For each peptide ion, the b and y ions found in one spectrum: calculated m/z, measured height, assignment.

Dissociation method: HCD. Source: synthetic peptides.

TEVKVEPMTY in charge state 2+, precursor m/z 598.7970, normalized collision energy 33
1015.513 (rel. int. 10) = b9
966.496 (rel. int. 21) = y8
914.465 (rel. int. 50) = b8
867.428 (rel. int. 8) = y7
783.425 (rel. int. 12) = b7
686.372 (rel. int. 66) = b6
640.265 (rel. int. 2) = y5
557.329 (rel. int. 27) = b5
511.222 (rel. int. 21) = y4
508.260 (rel. int. 6) = b9²⁺
458.261 (rel. int. 9) = b4
457.736 (rel. int. 1) = b8²⁺
414.169 (rel. int. 3) = y3
392.216 (rel. int. 26) = b7²⁺
343.690 (rel. int. 2) = b6²⁺
283.129 (rel. int. 100) = y2
231.098 (rel. int. 68) = b2
182.081 (rel. int. 87) = y1

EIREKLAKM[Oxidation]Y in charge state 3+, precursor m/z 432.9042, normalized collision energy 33
840.494 (rel. int. 21) = b7
769.457 (rel. int. 11) = b6
656.373 (rel. int. 53) = b5
641.333 (rel. int. 10) = y5
584.331 (rel. int. 9) = y9²⁺
558.316 (rel. int. 14) = b9²⁺
528.249 (rel. int. 48) = y4
527.789 (rel. int. 11) = y8²⁺
484.798 (rel. int. 37) = b8²⁺
457.212 (rel. int. 22) = y3
399.235 (rel. int. 13) = b3
385.232 (rel. int. 18) = b6²⁺
329.117 (rel. int. 43) = y2
243.134 (rel. int. 18) = b2
200.121 (rel. int. 4) = b3²⁺
182.081 (rel. int. 100) = y1

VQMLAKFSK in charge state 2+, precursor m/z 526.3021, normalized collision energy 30
952.528 (rel. int. 6) = y8
905.491 (rel. int. 2) = b8
824.470 (rel. int. 100) = y7
818.459 (rel. int. 2) = b7
693.429 (rel. int. 30) = y6
580.345 (rel. int. 21) = y5
543.296 (rel. int. 2) = b5
509.308 (rel. int. 12) = y4
476.768 (rel. int. 16) = y8²⁺
472.259 (rel. int. 1) = b4
412.739 (rel. int. 5) = y7²⁺
381.213 (rel. int. 12) = y3
359.175 (rel. int. 11) = b3
347.218 (rel. int. 2) = y6²⁺
234.145 (rel. int. 9) = y2
228.134 (rel. int. 64) = b2
147.113 (rel. int. 7) = y1

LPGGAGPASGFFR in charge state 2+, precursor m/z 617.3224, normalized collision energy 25
1120.553 (rel. int. 2) = y12
1023.501 (rel. int. 14) = y11
966.479 (rel. int. 3) = y10
909.458 (rel. int. 3) = y9
838.421 (rel. int. 12) = y8
781.399 (rel. int. 8) = y7
613.309 (rel. int. 2) = y5
560.780 (rel. int. 100) = y12²⁺
526.277 (rel. int. 2) = y4
512.254 (rel. int. 2) = y11²⁺
453.246 (rel. int. 3) = b6
396.224 (rel. int. 6) = b5
325.187 (rel. int. 2) = b4
268.166 (rel. int. 2) = b3
211.144 (rel. int. 5) = b2
175.119 (rel. int. 1) = y1

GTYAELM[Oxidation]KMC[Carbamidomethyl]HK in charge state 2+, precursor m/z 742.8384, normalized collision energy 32
1338.564 (rel. int. 11) = b11
1326.600 (rel. int. 13) = y10
1201.505 (rel. int. 13) = b10
1163.537 (rel. int. 47) = y9
1092.500 (rel. int. 89) = y8
1041.474 (rel. int. 9) = b9
963.457 (rel. int. 96) = y7
850.373 (rel. int. 100) = y6
703.338 (rel. int. 44) = y5
663.804 (rel. int. 62) = y10²⁺
635.304 (rel. int. 27) = b6
582.272 (rel. int. 67) = y9²⁺
575.243 (rel. int. 29) = y4
546.754 (rel. int. 24) = y8²⁺
522.219 (rel. int. 33) = b5
482.232 (rel. int. 22) = y7²⁺
444.202 (rel. int. 62) = y3
393.177 (rel. int. 60) = b4
322.140 (rel. int. 82) = b3
284.172 (rel. int. 58) = y2
159.076 (rel. int. 20) = b2
147.113 (rel. int. 49) = y1

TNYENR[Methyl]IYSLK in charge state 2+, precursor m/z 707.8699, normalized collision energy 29
1268.627 (rel. int. 100) = b10
1199.642 (rel. int. 45) = y9
1155.543 (rel. int. 71) = b9
1068.511 (rel. int. 59) = b8
1036.579 (rel. int. 29) = y8
907.536 (rel. int. 36) = y7
905.448 (rel. int. 29) = b7
792.363 (rel. int. 12) = b6
657.346 (rel. int. 35) = y10²⁺
623.376 (rel. int. 5) = y5
600.325 (rel. int. 51) = y9²⁺
578.275 (rel. int. 20) = b9²⁺
518.793 (rel. int. 5) = y8²⁺
510.292 (rel. int. 30) = y4
454.272 (rel. int. 4) = y7²⁺
453.227 (rel. int. 7) = b7²⁺
379.161 (rel. int. 14) = b3
347.229 (rel. int. 56) = y3
260.197 (rel. int. 38) = y2
216.098 (rel. int. 67) = b2
147.113 (rel. int. 72) = y1

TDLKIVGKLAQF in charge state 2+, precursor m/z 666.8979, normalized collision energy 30
1039.651 (rel. int. 21) = b10
1003.630 (rel. int. 21) = y9
968.614 (rel. int. 17) = b9
875.535 (rel. int. 88) = y8
855.530 (rel. int. 10) = b8
762.451 (rel. int. 100) = y7
727.435 (rel. int. 7) = b7
670.413 (rel. int. 47) = b6
663.382 (rel. int. 76) = y6
616.374 (rel. int. 5) = y11²⁺
606.361 (rel. int. 12) = y5
584.358 (rel. int. 19) = b11²⁺
571.345 (rel. int. 74) = b5
558.861 (rel. int. 64) = y10²⁺
520.329 (rel. int. 5) = b10²⁺
502.319 (rel. int. 38) = y9²⁺
484.811 (rel. int. 3) = b9²⁺
478.266 (rel. int. 9) = y4
458.261 (rel. int. 31) = b4
365.182 (rel. int. 9) = y3
330.166 (rel. int. 33) = b3
294.145 (rel. int. 31) = y2
217.082 (rel. int. 41) = b2
166.086 (rel. int. 9) = y1

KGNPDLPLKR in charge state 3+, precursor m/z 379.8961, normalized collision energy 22
838.515 (rel. int. 4) = y7
741.462 (rel. int. 2) = y6
626.435 (rel. int. 6) = y5
625.330 (rel. int. 19) = b6
513.351 (rel. int. 81) = y4
512.246 (rel. int. 88) = b5
505.293 (rel. int. 33) = y9²⁺
476.782 (rel. int. 6) = y8²⁺
419.761 (rel. int. 26) = y7²⁺
416.298 (rel. int. 15) = y3
397.219 (rel. int. 2) = b4
313.721 (rel. int. 100) = y5²⁺
303.214 (rel. int. 6) = y2
300.167 (rel. int. 7) = b3
257.179 (rel. int. 62) = y4²⁺
256.627 (rel. int. 7) = b5²⁺
175.119 (rel. int. 4) = y1

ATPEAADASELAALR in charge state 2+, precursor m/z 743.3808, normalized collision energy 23
1313.670 (rel. int. 3) = y13
1087.574 (rel. int. 5) = y11
1016.537 (rel. int. 6) = y10
945.500 (rel. int. 6) = y9
830.473 (rel. int. 3) = y8
759.436 (rel. int. 4) = y7
707.862 (rel. int. 2) = y14²⁺
672.404 (rel. int. 1) = y6
657.338 (rel. int. 100) = y13²⁺
543.361 (rel. int. 1) = y5
541.262 (rel. int. 2) = b6
470.225 (rel. int. 2) = b5
430.277 (rel. int. 2) = y4
359.240 (rel. int. 2) = y3
175.119 (rel. int. 1) = y1
173.092 (rel. int. 2) = b2

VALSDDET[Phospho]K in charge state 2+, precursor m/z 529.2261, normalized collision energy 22
958.377 (rel. int. 32) = y8
887.339 (rel. int. 100) = y7
774.255 (rel. int. 59) = y6
687.223 (rel. int. 12) = y5
601.283 (rel. int. 1) = b6
572.196 (rel. int. 4) = y4
486.256 (rel. int. 1) = b5
444.173 (rel. int. 33) = y7²⁺
371.229 (rel. int. 4) = b4
284.197 (rel. int. 15) = b3
171.113 (rel. int. 60) = b2
147.113 (rel. int. 2) = y1

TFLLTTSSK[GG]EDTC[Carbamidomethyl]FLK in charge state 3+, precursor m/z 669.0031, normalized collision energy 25
1530.710 (rel. int. 3) = y12
1429.663 (rel. int. 3) = y11
1328.615 (rel. int. 6) = y10
1241.583 (rel. int. 6) = y9
1154.551 (rel. int. 6) = y8
952.477 (rel. int. 6) = y15²⁺
912.413 (rel. int. 15) = y7
878.943 (rel. int. 100) = y14²⁺
822.401 (rel. int. 62) = y13²⁺
783.371 (rel. int. 11) = y6
765.859 (rel. int. 60) = y12²⁺
715.335 (rel. int. 21) = y11²⁺
668.344 (rel. int. 9) = y5
664.811 (rel. int. 12) = y10²⁺
621.295 (rel. int. 6) = y9²⁺
577.779 (rel. int. 4) = y8²⁺
576.339 (rel. int. 1) = b5
567.296 (rel. int. 4) = y4
475.292 (rel. int. 5) = b4
407.265 (rel. int. 3) = y3
362.207 (rel. int. 24) = b3
260.197 (rel. int. 3) = y2
249.123 (rel. int. 62) = b2
147.113 (rel. int. 8) = y1

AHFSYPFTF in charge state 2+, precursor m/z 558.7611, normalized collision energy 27
908.419 (rel. int. 1) = y7
850.388 (rel. int. 60) = b7
703.320 (rel. int. 13) = b6
606.267 (rel. int. 66) = b5
511.255 (rel. int. 12) = y4
476.222 (rel. int. 15) = b8²⁺
443.204 (rel. int. 10) = b4
425.698 (rel. int. 4) = b7²⁺
414.202 (rel. int. 2) = y3
356.172 (rel. int. 16) = b3
352.164 (rel. int. 32) = b6²⁺
267.134 (rel. int. 79) = y2
209.103 (rel. int. 27) = b2
166.086 (rel. int. 100) = y1

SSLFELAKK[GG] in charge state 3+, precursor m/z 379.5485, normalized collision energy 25
849.483 (rel. int. 45) = y6
702.414 (rel. int. 98) = y5
677.350 (rel. int. 1) = b6
573.372 (rel. int. 100) = y4
564.266 (rel. int. 4) = b5
481.787 (rel. int. 7) = y7²⁺
460.288 (rel. int. 60) = y3
435.224 (rel. int. 4) = b4
425.245 (rel. int. 35) = y6²⁺
389.251 (rel. int. 31) = y2
351.711 (rel. int. 2) = y5²⁺
288.155 (rel. int. 10) = b3
287.190 (rel. int. 2) = y4²⁺
261.156 (rel. int. 65) = y1
175.071 (rel. int. 82) = b2